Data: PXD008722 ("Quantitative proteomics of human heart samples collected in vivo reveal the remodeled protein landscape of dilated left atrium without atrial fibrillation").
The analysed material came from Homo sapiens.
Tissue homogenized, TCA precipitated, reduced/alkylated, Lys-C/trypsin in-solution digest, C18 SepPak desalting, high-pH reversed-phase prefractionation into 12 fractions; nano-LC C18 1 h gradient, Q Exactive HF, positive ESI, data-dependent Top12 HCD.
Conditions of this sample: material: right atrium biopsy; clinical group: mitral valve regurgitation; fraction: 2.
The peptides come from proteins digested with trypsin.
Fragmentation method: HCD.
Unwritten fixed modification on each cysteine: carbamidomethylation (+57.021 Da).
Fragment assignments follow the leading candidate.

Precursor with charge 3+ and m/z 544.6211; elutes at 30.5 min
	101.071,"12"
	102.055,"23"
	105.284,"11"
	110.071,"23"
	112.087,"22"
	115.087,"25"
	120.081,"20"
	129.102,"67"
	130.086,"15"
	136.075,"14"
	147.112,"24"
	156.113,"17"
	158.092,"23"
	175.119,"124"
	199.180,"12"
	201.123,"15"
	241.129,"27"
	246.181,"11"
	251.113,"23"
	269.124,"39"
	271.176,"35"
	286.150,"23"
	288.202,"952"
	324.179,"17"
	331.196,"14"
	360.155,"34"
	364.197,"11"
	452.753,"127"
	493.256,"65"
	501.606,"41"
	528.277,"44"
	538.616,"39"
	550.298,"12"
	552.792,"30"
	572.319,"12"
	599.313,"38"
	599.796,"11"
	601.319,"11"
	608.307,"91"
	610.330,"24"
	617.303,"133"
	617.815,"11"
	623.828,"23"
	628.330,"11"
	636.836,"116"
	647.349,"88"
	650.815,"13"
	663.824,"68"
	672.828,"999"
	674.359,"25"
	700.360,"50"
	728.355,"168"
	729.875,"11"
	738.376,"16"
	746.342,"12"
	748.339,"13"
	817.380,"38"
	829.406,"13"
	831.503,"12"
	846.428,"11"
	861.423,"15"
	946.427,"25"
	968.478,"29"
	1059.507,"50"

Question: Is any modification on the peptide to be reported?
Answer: Yes. Present: deamidation on Q6.

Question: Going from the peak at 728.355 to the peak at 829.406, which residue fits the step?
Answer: Difference 101.051, in line with threonine (T) (residue mass 101.048).

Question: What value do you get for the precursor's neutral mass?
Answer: 1630.841 Da, calculated as (m/z − 1.00728) × 3.

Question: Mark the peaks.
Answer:
  175.119 y1
  288.202 y2
  550.298 y4
  647.349 y5
  324.179 y5 2+
  452.753 y7 2+
  552.792 y9 2+
  501.606 y12 3+
  286.150 b2
  528.277 b4
  599.313 b5
  728.355 b6
  829.406 b7
  493.256 b8 2+
  672.828 b11 2+
  158.092 y1-NH3
  271.176 y2-NH3
  608.307 y10-H2O 2+
  269.124 b2-NH3
  968.478 b8-NH3
  663.824 b11-H2O 2+
  102.055 a1
  700.360 a6
  538.616 precursor-H2O 3+
  360.155 internal PFD
  112.087 R-NH3 immonium
  120.081 F immonium

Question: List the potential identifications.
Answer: ERLEAQ(deam)TRPFDIR (0.98)